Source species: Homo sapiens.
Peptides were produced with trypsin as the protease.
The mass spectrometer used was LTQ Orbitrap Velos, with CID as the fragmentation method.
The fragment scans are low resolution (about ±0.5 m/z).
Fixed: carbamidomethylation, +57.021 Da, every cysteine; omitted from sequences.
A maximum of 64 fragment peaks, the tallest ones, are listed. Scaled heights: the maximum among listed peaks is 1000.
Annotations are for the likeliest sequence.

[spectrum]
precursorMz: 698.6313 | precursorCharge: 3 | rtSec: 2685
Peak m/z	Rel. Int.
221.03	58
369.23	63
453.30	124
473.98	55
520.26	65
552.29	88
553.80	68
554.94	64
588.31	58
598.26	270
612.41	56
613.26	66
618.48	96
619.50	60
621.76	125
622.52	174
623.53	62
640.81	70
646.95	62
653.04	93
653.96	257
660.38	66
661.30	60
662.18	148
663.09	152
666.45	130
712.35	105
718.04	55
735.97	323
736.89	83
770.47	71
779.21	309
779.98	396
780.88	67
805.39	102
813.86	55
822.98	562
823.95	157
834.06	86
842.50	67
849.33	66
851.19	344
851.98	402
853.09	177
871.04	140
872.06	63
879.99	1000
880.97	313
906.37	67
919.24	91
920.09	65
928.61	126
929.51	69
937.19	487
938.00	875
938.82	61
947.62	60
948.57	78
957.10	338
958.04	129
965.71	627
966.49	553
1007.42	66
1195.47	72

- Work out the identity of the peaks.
  453.30: y3; 552.29: y4; 712.35: y5; 849.33: y6; 906.37: y7; 1007.42: y8; 1195.47: y10; 598.26: y10^2; 662.18: y11^2; 735.97: y12^2; 779.21: y13^2; 822.98: y14^2; 851.19: y15^2; 879.99: y16^2; 937.19: y17^2; 965.71: y18^2; 221.03: b2; 770.47: y13-H2O^2; 842.50: y15-H2O^2; 871.04: y16-H2O^2; 928.61: y17-H2O^2

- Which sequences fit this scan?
  YGDGGSSFQSTTGHCVHMR[Label:13C(6)15N(4)], firm

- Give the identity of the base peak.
  The identity of the m/z 879.99 peak is y16^2: the last 16 residues (GGSSFQSTTGHCVHMR), charge 2+.

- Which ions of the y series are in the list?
  y3, y4, y5, y6, y7, y8, y10, y11, y12, y13, y14, y15, y16, y17 and y18.

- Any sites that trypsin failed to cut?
  None.

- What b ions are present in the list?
  b2.